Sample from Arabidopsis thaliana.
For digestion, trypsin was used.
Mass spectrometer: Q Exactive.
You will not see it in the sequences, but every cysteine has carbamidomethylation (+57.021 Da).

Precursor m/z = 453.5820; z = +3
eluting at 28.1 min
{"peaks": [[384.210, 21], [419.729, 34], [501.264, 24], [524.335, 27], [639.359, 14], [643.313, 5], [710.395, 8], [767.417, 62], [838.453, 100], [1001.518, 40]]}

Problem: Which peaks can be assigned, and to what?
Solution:
y4 524.335
y5 +D 639.359
y6 +A 710.395
y7 +G 767.417
y7^2 384.210
y8 +A 838.453
y8^2 419.729
y9 +Y 1001.518
y9^2 501.264

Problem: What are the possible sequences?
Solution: {"LMLYAGADHVLR": "99%"}

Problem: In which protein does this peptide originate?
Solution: Haloacid dehalogenase-like hydrolase (HAD) superfamily protein (At3g10970, F4J511), residues 164 to 175 (not unique: other genes encoding it, 3).

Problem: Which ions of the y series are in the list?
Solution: y4, y5, y6, y7, y8 and y9.